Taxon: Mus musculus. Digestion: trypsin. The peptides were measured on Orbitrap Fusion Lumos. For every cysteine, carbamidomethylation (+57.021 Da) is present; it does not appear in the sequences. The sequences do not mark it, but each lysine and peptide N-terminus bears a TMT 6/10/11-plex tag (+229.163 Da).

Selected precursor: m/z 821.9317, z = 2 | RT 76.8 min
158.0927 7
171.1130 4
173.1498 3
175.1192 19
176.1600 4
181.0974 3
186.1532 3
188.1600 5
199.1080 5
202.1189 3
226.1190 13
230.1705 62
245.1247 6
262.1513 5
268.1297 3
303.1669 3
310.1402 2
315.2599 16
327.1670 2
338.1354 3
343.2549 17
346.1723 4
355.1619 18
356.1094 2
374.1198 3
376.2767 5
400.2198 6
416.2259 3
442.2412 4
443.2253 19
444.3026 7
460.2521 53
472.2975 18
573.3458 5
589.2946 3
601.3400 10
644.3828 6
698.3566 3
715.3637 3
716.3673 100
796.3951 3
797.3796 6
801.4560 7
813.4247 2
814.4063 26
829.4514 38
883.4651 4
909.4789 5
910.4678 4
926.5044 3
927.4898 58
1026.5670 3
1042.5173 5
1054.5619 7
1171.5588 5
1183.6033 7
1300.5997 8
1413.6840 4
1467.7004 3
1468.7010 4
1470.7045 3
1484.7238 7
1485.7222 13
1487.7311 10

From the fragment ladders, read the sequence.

The precursor ion at m/z 821.9317 carries charge 2+, so its neutral mass is 1641.849 Da.

y ladder (C-terminus first), start = water + proton (19.018):
y1 175.1192: +156.1014 = R
y2 262.1513: +87.0321 = S
y4 460.2521: +198.1008 = a gap that may be P + T (this step gives no order)
y5 589.2946: +129.0425 = E
y7 814.4063: +225.1117 = a gap that may be P + Q (this step gives no order)
y8 927.4898: +113.0835 = L/I
y9 1042.5173: +115.0275 = D
y10 1171.5588: +129.0415 = E
y11 1300.5997: +129.0409 = E
Spacing between the final y ion and MH+: 342.26 = L/I with the terminal +229.16

b series, N-terminal end first, starting from the mass of a proton (1.007):
b1 343.2549: +342.2476 = L/I with the terminal +229.16
b2 472.2975: +129.0426 = E
b3 601.3400: +129.0425 = E
b4 716.3673: +115.0273 = D
b5 829.4514: +113.0841 = L/I
b6 926.5044: +97.0530 = P
b7 1054.5619: +128.0575 = Q
b8 1183.6033: +129.0414 = E

Sequence with mass gaps: LEEDLPQE(198.1008 Da)SR. Leu and Ile weigh the same, so both are written L.

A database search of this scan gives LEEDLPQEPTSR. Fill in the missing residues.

- PT: calculated 198.100, observed 198.1008
Peptide mass: 1641.841 Da (calculated).

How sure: 0.99
Assigned peaks: 158.09: y1-NH3+; 171.11: internal PT-CO; 175.12: y1+; 181.10: internal PT-H2O; 199.11: internal PT; 226.12: internal PQ; 230.17: whole tag; 245.12: y2-NH3+; 262.15: y2+; 315.26: a1+; 343.25: b1+; 346.17: y3-NH3+; 355.16: internal PQE; 356.11: internal EED-H2O; 374.12: internal EED; 442.24: y4-H2O+; 443.23: y4-NH3+; 444.30: a2+; 460.25: y4+; 472.30: b2+; 573.35: a3+; 589.29: y5+; 601.34: b3+; 698.36: b4-H2O+; 716.37: b4+; 796.40: y7-H2O+; 797.38: y7-NH3+; 801.46: a5+; 814.41: y7+; 829.45: b5+; 909.48: y8-H2O+; 910.47: y8-NH3+; 926.50: b6+; 927.49: y8+; 1026.57: a7+; 1042.52: y9+; 1054.56: b7+; 1171.56: y10+; 1183.60: b8+; 1300.60: y11+